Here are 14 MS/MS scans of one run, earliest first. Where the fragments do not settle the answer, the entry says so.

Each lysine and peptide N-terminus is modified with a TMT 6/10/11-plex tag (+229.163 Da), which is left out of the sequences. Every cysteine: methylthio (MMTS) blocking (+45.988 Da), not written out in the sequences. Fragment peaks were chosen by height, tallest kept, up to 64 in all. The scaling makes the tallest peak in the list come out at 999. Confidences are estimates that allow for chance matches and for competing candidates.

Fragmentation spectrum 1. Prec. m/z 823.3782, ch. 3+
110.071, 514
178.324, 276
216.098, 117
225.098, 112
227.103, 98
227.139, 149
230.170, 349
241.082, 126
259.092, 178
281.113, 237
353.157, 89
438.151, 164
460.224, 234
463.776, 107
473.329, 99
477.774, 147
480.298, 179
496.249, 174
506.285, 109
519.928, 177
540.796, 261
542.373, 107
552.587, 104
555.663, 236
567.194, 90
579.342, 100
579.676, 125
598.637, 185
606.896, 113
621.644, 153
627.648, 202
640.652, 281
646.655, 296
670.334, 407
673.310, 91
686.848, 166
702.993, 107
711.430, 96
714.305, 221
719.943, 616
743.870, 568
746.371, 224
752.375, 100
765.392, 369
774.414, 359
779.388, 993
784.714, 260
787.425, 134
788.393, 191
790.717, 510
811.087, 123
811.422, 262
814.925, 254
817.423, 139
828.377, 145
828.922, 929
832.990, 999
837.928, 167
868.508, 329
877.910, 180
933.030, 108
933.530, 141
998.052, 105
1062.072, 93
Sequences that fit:
1) DDKHGS(+79.97)YENAVHSGALDD	fairly high
Interpreted peaks: 779.388 (b10-H3PO4^2) | 828.922 (b11-H3PO4^2) | 743.870 (b9-H3PO4^2) | 110.071 (Imm-H) | 790.717 (precursor-H3PO4^3) | 230.170 (tag ion) | 540.796 (b6-H3PO4^2) | 460.224 (b2) | 714.305 (y7) | 877.910 (b11^2) | 686.848 (b8-H3PO4^2) | 477.774 (b4^2) | 828.377 (b10^2) | 216.098 (internal SGA) | 506.285 (b5^2) | 353.157 (internal HSGA)

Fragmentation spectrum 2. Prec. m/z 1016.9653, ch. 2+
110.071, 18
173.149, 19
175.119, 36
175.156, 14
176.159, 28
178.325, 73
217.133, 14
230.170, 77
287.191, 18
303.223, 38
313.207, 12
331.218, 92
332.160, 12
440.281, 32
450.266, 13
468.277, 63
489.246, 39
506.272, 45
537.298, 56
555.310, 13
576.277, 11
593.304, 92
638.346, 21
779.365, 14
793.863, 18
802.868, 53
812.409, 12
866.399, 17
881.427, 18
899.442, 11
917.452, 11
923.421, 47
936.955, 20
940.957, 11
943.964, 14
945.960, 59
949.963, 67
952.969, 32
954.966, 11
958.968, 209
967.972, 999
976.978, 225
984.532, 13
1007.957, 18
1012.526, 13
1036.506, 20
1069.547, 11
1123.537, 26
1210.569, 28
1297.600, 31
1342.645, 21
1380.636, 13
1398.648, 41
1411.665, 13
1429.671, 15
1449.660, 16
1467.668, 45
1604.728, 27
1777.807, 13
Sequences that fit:
1) THS(+79.97)TSSSIGSGESPFSR	medium
2) THST(+79.97)SSSIGSGESPFSR	very low
Interpreted peaks (top candidate): 967.972 (precursor-H3PO4^2) | 593.304 (y5) | 331.218 (b1) | 230.170 (tag ion) | 468.277 (b2) | 537.298 (b3-H3PO4) | 802.868 (y16-H3PO4^2) | 923.421 (y9) | 1467.668 (y15-H3PO4) | 506.272 (y4) | 1398.648 (y14) | 489.246 (y4-NH3) | 303.223 (a1) | 175.119 (y1) | 440.281 (a2) | 1297.600 (y13) | 1210.569 (y12) | 1604.728 (y16-H3PO4) | 1123.537 (y11) | 1342.645 (b12-H3PO4) | 638.346 (b4-H3PO4) | 1036.506 (y10) | 110.071 (Imm-H) | 1007.957 (precursor-H2O^2) | 866.399 (y8) | 1429.671 (b13-H3PO4) | 779.365 (y7) | 1012.526 (b8-H3PO4) | 1380.636 (y14-H2O) | 450.266 (b2-H2O) | 812.409 (b6-H3PO4) | 332.160 (internal SPF) | 1069.547 (b9-H3PO4) | 576.277 (y5-NH3) | 899.442 (b7-H3PO4)

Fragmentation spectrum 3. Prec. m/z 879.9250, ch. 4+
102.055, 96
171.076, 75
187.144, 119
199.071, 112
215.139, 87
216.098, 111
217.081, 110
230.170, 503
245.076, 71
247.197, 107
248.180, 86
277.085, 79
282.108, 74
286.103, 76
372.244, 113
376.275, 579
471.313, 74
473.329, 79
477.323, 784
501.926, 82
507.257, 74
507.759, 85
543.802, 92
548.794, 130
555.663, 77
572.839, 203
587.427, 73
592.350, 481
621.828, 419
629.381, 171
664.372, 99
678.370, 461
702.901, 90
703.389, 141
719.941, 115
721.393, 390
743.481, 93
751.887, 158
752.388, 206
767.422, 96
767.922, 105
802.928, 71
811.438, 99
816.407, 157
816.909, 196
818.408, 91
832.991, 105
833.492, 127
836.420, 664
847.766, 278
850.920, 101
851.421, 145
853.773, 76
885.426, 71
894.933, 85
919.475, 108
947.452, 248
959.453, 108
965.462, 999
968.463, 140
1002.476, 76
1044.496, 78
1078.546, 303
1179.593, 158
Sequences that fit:
1) KSS(+79.97)SSVQLM(+15.99)ESSESTNTTIEDEDTK	low
2) KS(+79.97)SSSVQLM(+15.99)ESSESTNTTIEDEDTK	low
3) KSSSS(+79.97)VQLM(+15.99)ESSESTNTTIEDEDTK	very low
4) KSSS(+79.97)SVQLM(+15.99)ESSESTNTTIEDEDTK	very low
Interpreted peaks (top candidate): 965.462 (y6) | 477.323 (y2) | 836.420 (y5) | 376.275 (y1) | 230.170 (tag ion) | 592.350 (y3) | 678.370 (b8^2) | 621.828 (b7^2) | 721.393 (y4) | 1078.546 (y7) | 947.452 (y6-H2O) | 752.388 (b9^2 isotope) | 572.839 (b7-H3PO4^2) | 816.909 (b10^2 isotope) | 629.381 (b8-H3PO4^2) | 1179.593 (y8) | 751.887 (b9^2) | 816.407 (b10^2) | 851.421 (b11-H2O^2 isotope) | 703.389 (y4-H2O) | 548.794 (b6-H2O^2) | 187.144 (internal TI-CO) | 372.244 (b3-H3PO4^2) | 199.071 (internal ES-H2O) | 216.098 (internal TN) | 217.081 (internal ES) | 959.453 (b13-NH3^2) | 767.922 (b10-H3PO4^2 isotope) | 850.920 (b11-H2O^2) | 102.055 (Imm-E) | 767.422 (b10-H3PO4^2) | 743.481 (b3-H3PO4) | 818.408 (y5-H2O) | 702.901 (b9-H3PO4^2) | 215.139 (internal TI) | 894.933 (b12-NH3^2) | 277.085 (internal M(+15.99)E) | 1002.476 (b14-H2O^2) | 587.427 (b1) | 245.076 (internal ED)

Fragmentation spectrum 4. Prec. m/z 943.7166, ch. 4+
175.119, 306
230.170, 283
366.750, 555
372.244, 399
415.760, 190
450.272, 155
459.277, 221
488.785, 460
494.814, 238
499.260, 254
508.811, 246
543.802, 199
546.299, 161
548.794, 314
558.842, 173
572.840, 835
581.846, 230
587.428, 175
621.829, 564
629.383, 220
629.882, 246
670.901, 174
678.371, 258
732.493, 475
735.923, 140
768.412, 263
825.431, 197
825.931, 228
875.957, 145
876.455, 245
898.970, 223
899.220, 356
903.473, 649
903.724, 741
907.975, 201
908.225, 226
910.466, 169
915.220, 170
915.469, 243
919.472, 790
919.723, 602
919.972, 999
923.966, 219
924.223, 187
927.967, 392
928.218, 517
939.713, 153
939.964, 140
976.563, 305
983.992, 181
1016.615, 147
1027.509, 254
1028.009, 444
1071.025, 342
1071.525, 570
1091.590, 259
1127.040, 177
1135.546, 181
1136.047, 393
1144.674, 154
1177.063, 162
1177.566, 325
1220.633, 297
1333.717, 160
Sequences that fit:
1) KSS(+79.97)SSVQLM(+15.99)ESSESTNTTIEDEDTKVR	medium
2) KS(+79.97)SSSVQLM(+15.99)ESSESTNTTIEDEDTKVR	very low
3) KSSS(+79.97)SVQLM(+15.99)ESSESTNTTIEDEDTKVR	very low
Interpreted peaks (top candidate): 919.972 (y14^2 isotope) | 572.840 (b7-H3PO4^2) | 919.472 (y14^2) | 1071.525 (y17^2 isotope) | 621.829 (b7^2) | 366.750 (y4^2) | 732.493 (y4) | 488.785 (y6^2) | 1028.009 (y16^2 isotope) | 372.244 (b3-H3PO4^2) | 1136.047 (y18^2 isotope) | 1071.025 (y17^2) | 548.794 (b6-H2O^2) | 175.119 (y1) | 976.563 (y6) | 1220.633 (y8) | 230.170 (tag ion) | 768.412 (y11^2) | 1091.590 (y7) | 678.371 (b8^2) | 1027.509 (y16^2) | 499.260 (b5-H2O^2) | 508.811 (b6-H3PO4^2) | 629.882 (b8-H3PO4^2 isotope) | 876.455 (y13^2 isotope) | 825.931 (y12^2 isotope) | 459.277 (b5-H3PO4^2) | 629.383 (b8-H3PO4^2) | 825.431 (y12^2) | 415.760 (b4-H3PO4^2) | 983.992 (y15^2) | 1135.546 (y18^2) | 1127.040 (y18-NH3^2) | 587.428 (b1) | 546.299 (y7^2) | 1333.717 (y9) | 1144.674 (b7-H3PO4) | 1016.615 (b6-H3PO4) | 875.957 (y13^2)

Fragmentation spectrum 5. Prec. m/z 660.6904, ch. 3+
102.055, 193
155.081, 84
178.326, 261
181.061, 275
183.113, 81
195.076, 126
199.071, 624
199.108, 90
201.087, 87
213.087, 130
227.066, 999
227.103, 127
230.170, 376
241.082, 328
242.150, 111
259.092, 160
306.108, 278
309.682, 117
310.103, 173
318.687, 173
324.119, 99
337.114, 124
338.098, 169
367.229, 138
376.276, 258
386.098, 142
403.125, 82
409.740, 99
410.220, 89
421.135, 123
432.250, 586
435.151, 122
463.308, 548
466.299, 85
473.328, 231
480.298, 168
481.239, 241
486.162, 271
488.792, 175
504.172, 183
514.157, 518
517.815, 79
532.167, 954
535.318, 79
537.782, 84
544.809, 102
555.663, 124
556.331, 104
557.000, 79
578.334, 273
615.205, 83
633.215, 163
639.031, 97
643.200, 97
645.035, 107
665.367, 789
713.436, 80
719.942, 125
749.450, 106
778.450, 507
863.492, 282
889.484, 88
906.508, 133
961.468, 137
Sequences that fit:
1) HVS(+79.97)TLNIQLSDSK	medium
2) HVST(+79.97)LNIQLSDSK	very low
Interpreted peaks (top candidate): 665.367 (y4) | 432.250 (b6-H3PO4^2) | 463.308 (y2) | 778.450 (y5) | 230.170 (tag ion) | 863.492 (b6-H3PO4) | 578.334 (y3) | 376.276 (y1) | 481.239 (b6^2) | 488.792 (b7-H3PO4^2) | 318.687 (b4-H3PO4^2) | 367.229 (b1) | 961.468 (b6) | 906.508 (y6) | 749.450 (b5-H3PO4) | 889.484 (y6-NH3) | 466.299 (b2) | 537.782 (b7^2) | 535.318 (b3-H3PO4)

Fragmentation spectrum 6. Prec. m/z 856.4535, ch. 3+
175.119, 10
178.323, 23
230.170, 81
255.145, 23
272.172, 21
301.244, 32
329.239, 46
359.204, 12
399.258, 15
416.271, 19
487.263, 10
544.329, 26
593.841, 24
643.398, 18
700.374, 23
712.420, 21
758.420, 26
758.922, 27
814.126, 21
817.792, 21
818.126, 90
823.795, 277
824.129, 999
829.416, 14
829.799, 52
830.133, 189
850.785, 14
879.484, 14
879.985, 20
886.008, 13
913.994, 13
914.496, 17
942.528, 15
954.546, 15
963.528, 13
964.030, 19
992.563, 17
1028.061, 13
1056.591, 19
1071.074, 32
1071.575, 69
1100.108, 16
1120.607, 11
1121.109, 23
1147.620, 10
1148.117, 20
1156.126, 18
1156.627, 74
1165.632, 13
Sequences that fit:
1) VSQVS(+79.97)LESLEKENVQSPR	high
Interpreted peaks: 823.795 (precursor-H3PO4^3) | 230.170 (tag ion) | 1071.575 (y17-H3PO4^2 isotope) | 329.239 (b1) | 301.244 (a1) | 1071.074 (y17-H3PO4^2) | 758.922 (y11^2 isotope) | 758.420 (y11^2) | 544.329 (b3) | 593.841 (y8^2) | 700.374 (y6) | 255.145 (y2-NH3) | 272.172 (y2) | 712.420 (b5-H3PO4) | 879.985 (y13^2 isotope) | 964.030 (y15-H3PO4^2 isotope) | 416.271 (b2) | 643.398 (b4) | 914.496 (y14-H3PO4^2 isotope) | 942.528 (b13-H3PO4^2) | 954.546 (b7-H3PO4) | 850.785 (precursor-NH3^3) | 829.416 (y7) | 879.484 (y13^2) | 913.994 (y14-H3PO4^2) | 963.528 (y15-H3PO4^2) | 359.204 (y3) | 175.119 (y1) | 487.263 (y4)

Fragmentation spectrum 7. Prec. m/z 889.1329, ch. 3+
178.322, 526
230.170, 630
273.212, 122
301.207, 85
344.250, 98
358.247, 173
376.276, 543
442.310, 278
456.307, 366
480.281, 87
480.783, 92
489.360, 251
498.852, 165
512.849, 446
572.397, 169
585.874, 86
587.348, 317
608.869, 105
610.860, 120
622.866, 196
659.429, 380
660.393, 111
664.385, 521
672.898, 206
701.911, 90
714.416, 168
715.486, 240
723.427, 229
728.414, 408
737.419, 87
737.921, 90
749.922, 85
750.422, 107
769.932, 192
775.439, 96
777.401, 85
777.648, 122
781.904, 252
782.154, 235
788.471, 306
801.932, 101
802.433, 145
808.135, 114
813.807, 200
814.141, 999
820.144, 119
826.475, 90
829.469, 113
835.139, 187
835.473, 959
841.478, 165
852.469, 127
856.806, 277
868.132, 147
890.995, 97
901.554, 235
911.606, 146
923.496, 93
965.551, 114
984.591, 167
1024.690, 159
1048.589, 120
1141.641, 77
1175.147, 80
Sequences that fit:
1) AGKPVICAT(+79.97)QM(+15.99)LESM(+15.99)IK	high
Interpreted peaks: 230.170 (tag ion) | 376.276 (y1) | 664.385 (b9-H3PO4^2) | 512.849 (b6^2) | 728.414 (b10-H3PO4^2) | 659.429 (y4-CH4SO) | 456.307 (b5^2) | 587.348 (b7^2) | 788.471 (y5-CH4SO) | 489.360 (y2) | 715.486 (b3) | 901.554 (y6-CH4SO) | 723.427 (y4) | 622.866 (b8^2) | 358.247 (b3^2) | 572.397 (y3-CH4SO) | 1024.690 (b6) | 911.606 (b5) | 802.433 (b11-H3PO4^2 isotope) | 852.469 (y5) | 273.212 (a1) | 1048.589 (y7-CH4SO) | 965.551 (y6) | 801.932 (b11-H3PO4^2) | 777.401 (b10^2) | 301.207 (b1)

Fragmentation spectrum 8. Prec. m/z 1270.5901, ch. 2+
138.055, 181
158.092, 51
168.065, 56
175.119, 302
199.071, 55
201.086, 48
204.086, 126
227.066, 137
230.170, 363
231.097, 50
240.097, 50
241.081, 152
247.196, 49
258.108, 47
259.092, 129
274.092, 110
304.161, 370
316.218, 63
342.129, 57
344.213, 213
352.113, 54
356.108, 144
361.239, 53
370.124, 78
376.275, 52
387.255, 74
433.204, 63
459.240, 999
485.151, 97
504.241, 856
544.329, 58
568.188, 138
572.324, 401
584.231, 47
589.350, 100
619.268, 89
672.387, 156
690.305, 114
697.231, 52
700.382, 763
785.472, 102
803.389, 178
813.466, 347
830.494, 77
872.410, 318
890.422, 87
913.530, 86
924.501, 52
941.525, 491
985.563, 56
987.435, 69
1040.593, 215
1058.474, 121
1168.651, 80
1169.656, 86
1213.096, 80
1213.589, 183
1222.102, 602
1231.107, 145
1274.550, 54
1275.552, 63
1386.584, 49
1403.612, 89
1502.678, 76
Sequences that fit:
1) NDLQLQVQSEADS(+79.97)LADAEER	high
Interpreted peaks: 459.240 (b2) | 504.241 (y4) | 700.382 (b4) | 941.525 (b6) | 572.324 (b3) | 304.161 (y2) | 230.170 (tag ion) | 813.466 (b5) | 872.410 (y8-H3PO4) | 175.119 (y1) | 1040.593 (b7) | 344.213 (b1) | 803.389 (y7) | 672.387 (a4) | 241.081 (internal EE-H2O) | 259.092 (internal EE) | 1058.474 (y10-H3PO4) | 690.305 (y6) | 785.472 (a5) | 619.268 (y5) | 1169.656 (b8 isotope) | 913.530 (a6) | 1168.651 (b8) | 987.435 (y9-H3PO4) | 316.218 (a1) | 433.204 (y3) | 1275.552 (y12-H3PO4 isotope) | 544.329 (a3) | 1274.550 (y12-H3PO4) | 924.501 (b6-NH3) | 158.092 (y1-NH3) | 231.097 (internal EE-CO) | 201.086 (internal EA) | 258.108 (internal ADA)

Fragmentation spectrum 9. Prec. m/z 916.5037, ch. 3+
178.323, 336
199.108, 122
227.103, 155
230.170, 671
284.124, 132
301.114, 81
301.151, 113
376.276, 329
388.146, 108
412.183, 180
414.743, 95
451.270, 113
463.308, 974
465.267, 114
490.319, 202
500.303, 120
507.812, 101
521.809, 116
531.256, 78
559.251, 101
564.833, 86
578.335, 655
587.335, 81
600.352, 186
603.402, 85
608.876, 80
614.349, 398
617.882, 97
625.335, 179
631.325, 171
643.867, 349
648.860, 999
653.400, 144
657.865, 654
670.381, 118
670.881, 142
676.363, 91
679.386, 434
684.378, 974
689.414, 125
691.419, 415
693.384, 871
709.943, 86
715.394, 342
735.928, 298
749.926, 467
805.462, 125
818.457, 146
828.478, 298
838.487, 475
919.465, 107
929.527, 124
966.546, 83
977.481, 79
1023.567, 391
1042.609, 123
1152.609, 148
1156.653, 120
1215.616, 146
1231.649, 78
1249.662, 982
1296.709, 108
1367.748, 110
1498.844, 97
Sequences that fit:
1) Y(+79.97)KVLNASAIPEGQFIDSK	high
Interpreted peaks: 648.860 (b7-H2O^2) | 1249.662 (y9) | 463.308 (y2) | 684.378 (b8-H2O^2) | 693.384 (b8^2) | 230.170 (tag ion) | 578.335 (y3) | 657.865 (b7^2) | 838.487 (y5) | 749.926 (b9^2) | 691.419 (y4) | 614.349 (b6^2) | 1023.567 (y7) | 376.276 (y1) | 412.183 (internal PEGQ) | 625.335 (y9^2) | 227.103 (internal PE) | 1152.609 (y8) | 284.124 (internal PEG) | 929.527 (b3) | 1042.609 (b4) | 199.108 (internal PE-CO) | 1156.653 (b5) | 521.809 (b4^2) | 465.267 (b3^2) | 1367.748 (b8-H2O) | 1296.709 (b7-H2O) | 559.251 (internal PEGQF) | 1498.844 (b9) | 966.546 (y6) | 1231.649 (y9-H2O)

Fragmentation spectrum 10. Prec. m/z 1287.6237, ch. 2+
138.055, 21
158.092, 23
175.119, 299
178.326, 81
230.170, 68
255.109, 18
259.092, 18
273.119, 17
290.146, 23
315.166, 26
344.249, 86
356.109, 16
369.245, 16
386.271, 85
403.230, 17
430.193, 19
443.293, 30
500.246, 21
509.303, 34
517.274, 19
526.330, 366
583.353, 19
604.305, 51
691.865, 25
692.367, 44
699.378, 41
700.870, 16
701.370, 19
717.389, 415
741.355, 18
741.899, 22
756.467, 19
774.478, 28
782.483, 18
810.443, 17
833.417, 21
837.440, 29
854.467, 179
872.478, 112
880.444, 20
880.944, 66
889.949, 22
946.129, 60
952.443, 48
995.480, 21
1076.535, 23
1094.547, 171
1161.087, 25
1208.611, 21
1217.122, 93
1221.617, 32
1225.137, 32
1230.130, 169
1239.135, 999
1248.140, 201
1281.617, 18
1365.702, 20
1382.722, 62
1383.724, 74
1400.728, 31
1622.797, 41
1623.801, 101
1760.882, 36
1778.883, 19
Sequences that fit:
1) RGT(+79.97)GGVDTAAVADVYDISNIDR	high
Interpreted peaks: 717.389 (y6) | 526.330 (b3-H3PO4) | 175.119 (y1) | 854.467 (b7-H3PO4) | 1094.547 (y9) | 386.271 (b1) | 1383.724 (b13-H3PO4 isotope) | 230.170 (tag ion) | 1382.722 (b13-H3PO4) | 604.305 (y5) | 952.443 (b7) | 1622.797 (y15) | 699.378 (y6-H2O) | 443.293 (b2) | 315.166 (internal ISN) | 691.865 (b13-H3PO4^2) | 1076.535 (y9-H2O) | 290.146 (y2) | 158.092 (y1-NH3) | 995.480 (y8) | 500.246 (y4-NH3) | 880.444 (b16-H3PO4^2) | 583.353 (b4-H3PO4) | 430.193 (internal DISN) | 517.274 (y4) | 273.119 (y2-NH3) | 403.230 (y3)

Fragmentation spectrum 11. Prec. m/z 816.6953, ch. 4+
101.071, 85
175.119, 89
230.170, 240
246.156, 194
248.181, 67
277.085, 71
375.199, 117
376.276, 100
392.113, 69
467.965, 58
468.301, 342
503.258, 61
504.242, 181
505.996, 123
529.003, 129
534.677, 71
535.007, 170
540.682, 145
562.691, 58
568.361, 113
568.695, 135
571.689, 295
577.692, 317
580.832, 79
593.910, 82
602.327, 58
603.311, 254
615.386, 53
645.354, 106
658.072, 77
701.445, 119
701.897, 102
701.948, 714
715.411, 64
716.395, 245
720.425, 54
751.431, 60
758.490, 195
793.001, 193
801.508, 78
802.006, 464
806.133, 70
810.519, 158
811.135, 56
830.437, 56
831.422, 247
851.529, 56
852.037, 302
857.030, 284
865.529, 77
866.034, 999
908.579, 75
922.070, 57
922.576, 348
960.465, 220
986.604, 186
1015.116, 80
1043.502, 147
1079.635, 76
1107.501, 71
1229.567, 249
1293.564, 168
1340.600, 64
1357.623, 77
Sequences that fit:
1) KKLETDISQIQGEM(+15.99)EDIVQEAR	fairly high
Interpreted peaks: 866.034 (b9^2) | 701.948 (b6^2) | 802.006 (b8^2) | 922.576 (b10^2) | 468.301 (b6^3) | 577.692 (b9^3) | 857.030 (b9-H2O^2) | 230.170 (tag ion) | 758.490 (b7^2) | 246.156 (y2) | 793.001 (b8-H2O^2) | 986.604 (b11^2) | 535.007 (b8^3) | 505.996 (b7^3) | 701.445 (internal KLET) | 375.199 (y3) | 175.119 (y1) | 101.071 (Imm-Q) | 593.910 (b4^2) | 1015.116 (b12^2) | 658.072 (b11^3) | 1079.635 (b13^2) | 277.085 (internal EM(+15.99)) | 392.113 (internal M(+15.99)ED) | 715.411 (y6) | 503.258 (y4) | 602.327 (y5) | 830.437 (y7) | 615.386 (b10^3)

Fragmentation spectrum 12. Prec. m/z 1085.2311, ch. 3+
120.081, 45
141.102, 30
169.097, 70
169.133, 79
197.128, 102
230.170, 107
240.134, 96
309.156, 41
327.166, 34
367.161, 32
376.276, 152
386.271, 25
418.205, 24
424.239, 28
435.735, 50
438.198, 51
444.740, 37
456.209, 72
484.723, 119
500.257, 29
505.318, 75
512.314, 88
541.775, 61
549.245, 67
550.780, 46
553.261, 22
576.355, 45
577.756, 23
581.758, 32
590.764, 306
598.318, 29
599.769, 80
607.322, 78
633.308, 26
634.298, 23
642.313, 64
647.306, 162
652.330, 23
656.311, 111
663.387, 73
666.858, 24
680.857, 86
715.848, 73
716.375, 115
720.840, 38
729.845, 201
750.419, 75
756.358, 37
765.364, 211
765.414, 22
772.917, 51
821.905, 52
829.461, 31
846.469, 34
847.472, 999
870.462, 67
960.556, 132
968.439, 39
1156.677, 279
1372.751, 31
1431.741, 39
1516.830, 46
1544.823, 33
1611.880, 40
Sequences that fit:
1) RGS(+79.97)GSVDETLFALPAASEPVIPSSAEK	medium
2) RGSGS(+79.97)VDETLFALPAASEPVIPSSAEK	very low
Interpreted peaks (top candidate): 847.472 (y6) | 590.764 (b9-H2O^2) | 1156.677 (y9) | 765.364 (b12^2) | 729.845 (b11^2) | 647.306 (b10-H2O^2) | 376.276 (y1) | 960.556 (y7) | 484.723 (b7^2) | 716.375 (b12-H3PO4^2) | 656.311 (b10^2) | 230.170 (tag ion) | 197.128 (internal PV) | 240.134 (internal PAA) | 512.314 (b3-H3PO4) | 680.857 (b11-H3PO4^2) | 599.769 (b9^2) | 169.133 (internal PV-CO) | 607.322 (b10-H3PO4^2) | 750.419 (y5) | 505.318 (y2) | 663.387 (y4) | 456.209 (internal PAASE) | 169.097 (internal PA) | 549.245 (b8^2) | 870.462 (b7-H3PO4) | 821.905 (b13^2) | 772.917 (b13-H3PO4^2) | 435.735 (b7-H3PO4^2) | 550.780 (b9-H3PO4^2) | 120.081 (Imm-F) | 576.355 (y3) | 1611.880 (y14) | 968.439 (b7) | 1431.741 (b12-H3PO4) | 720.840 (b11-H2O^2) | 756.358 (b12-H2O^2) | 327.166 (internal PAAS) | 1544.823 (b13-H3PO4) | 1372.751 (y11) | 829.461 (y6-H2O) | 141.102 (internal PA-CO) | 500.257 (b8-H3PO4^2) | 424.239 (y6^2) | 386.271 (b1) | 418.205 (b6-H2O^2) | 553.261 (internal PAASEP)

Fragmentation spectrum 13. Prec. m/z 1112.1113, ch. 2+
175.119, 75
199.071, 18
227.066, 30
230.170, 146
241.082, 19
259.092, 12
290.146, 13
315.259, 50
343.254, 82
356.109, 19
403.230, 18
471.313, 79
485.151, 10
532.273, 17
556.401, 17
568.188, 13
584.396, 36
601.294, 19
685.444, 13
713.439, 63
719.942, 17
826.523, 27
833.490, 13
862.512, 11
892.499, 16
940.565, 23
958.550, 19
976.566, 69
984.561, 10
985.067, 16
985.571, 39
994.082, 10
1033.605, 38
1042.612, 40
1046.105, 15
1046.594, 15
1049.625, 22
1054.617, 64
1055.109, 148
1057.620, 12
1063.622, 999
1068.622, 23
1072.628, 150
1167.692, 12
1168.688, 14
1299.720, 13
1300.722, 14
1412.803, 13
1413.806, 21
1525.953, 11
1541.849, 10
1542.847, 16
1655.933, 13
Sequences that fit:
1) IQLELNQVKS(+79.97)EIDR	high
Interpreted peaks: 230.170 (tag ion) | 343.254 (b1) | 471.313 (b2) | 175.119 (y1) | 713.439 (b4) | 315.259 (a1) | 584.396 (b3) | 826.523 (b5) | 1068.622 (b7) | 940.565 (b6) | 1413.806 (y10-H3PO4 isotope) | 601.294 (y5-H3PO4) | 958.550 (y6-H3PO4) | 403.230 (y3) | 532.273 (y4) | 556.401 (a3) | 1542.847 (y11-H3PO4 isotope) | 1168.688 (b8 isotope) | 1300.722 (y9-H3PO4 isotope) | 1412.803 (y10-H3PO4) | 290.146 (y2) | 1299.720 (y9-H3PO4) | 685.444 (a4) | 1167.692 (b8) | 1057.620 (y7-H3PO4) | 1541.849 (y11-H3PO4)

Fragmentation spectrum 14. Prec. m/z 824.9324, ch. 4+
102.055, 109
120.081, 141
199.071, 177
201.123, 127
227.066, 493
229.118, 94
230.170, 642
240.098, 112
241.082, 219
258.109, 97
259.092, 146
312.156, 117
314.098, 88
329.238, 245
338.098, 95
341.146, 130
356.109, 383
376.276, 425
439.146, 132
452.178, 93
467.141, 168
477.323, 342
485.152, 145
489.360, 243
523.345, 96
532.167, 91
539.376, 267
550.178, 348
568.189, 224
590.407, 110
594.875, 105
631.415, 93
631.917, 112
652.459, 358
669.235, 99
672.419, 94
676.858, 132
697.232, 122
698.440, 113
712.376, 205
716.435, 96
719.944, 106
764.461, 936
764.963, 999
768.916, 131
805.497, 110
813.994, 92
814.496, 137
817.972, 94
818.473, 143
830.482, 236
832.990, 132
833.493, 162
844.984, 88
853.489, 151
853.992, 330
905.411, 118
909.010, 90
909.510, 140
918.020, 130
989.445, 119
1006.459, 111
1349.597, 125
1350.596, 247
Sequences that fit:
1) VPLLFS(+79.97)DEEDSEVPSGVKPEDLK	medium
2) VPLLFSDEEDS(+79.97)EVPSGVKPEDLK	very low
Interpreted peaks (top candidate): 764.963 (y10^2 isotope) | 764.461 (y10^2) | 230.170 (tag ion) | 376.276 (y1) | 652.459 (b4) | 539.376 (b3) | 329.238 (b1) | 489.360 (y2) | 830.482 (y5) | 120.081 (Imm-F) | 814.496 (y11^2 isotope) | 698.440 (internal PSGVK) | 102.055 (Imm-E) | 672.419 (y8^2) | 813.994 (y11^2)

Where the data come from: The sample was obtained from Mus musculus. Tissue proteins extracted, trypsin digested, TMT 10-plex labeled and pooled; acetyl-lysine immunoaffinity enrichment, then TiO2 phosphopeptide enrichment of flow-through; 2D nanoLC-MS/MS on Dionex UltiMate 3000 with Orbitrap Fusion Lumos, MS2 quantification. Sample conditions: strain: C57BL/6J; material: quadriceps muscle; extract: TiO2 phosphopeptide enrichment (acetyl-lysine flow-through); sex: male; mixed groups: young, aged, aged + Corylin, pooled reference. enzyme=trypsin. Tandem mass spectra were obtained on Orbitrap Fusion Lumos.